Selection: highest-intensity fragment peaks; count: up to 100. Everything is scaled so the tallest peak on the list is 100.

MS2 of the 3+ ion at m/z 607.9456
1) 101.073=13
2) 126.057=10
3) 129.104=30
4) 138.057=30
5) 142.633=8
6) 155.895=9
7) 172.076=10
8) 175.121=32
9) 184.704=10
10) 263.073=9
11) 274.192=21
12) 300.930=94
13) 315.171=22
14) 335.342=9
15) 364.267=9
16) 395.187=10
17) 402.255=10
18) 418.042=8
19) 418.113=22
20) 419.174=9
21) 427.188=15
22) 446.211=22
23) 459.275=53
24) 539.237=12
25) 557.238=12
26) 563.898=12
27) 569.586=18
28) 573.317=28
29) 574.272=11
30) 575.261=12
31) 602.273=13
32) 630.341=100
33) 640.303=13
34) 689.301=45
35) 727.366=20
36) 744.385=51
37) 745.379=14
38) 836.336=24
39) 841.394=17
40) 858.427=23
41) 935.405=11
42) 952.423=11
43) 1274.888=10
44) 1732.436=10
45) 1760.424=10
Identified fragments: immonium Q = 101.073, internal-NG = 172.076, y1+ = 175.121, internal-DM[Oxidation] = 263.073, y2+ = 274.192, b3+ = 315.171, y3+ = 402.255, b4+ = 446.211, y4+ = 459.275, y5+ = 573.317, b5+ = 574.272, prec-NH3+++ = 602.273, y6+ = 630.341, b6+ = 689.301, y7-NH3+ = 727.366, y7+ = 744.385, b7+ = 836.336, y8-NH3+ = 841.394, y8+ = 858.427
Proposed sequence: KGEMQDM[Oxidation]QNNGNGQVR (confidence 99%)
Modified residues: oxidation on M7
Theoretical neutral mass: 1820.7894 Da
Bond coverage: 13 of 15
Measured neutral mass: 1820.815 Da

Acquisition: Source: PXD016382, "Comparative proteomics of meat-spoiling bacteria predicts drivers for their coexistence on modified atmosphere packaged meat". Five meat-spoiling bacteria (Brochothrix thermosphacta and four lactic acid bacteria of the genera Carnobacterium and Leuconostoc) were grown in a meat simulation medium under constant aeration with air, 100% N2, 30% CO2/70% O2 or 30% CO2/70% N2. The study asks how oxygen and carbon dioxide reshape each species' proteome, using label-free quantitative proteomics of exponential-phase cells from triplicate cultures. Recorded for this sample: material: bacterial cells; medium: meat simulation medium; time: exponential growth phase. Protease for the digest: trypsin. Tandem mass spectra were obtained on Q Exactive HF-X by means of HCD fragmentation.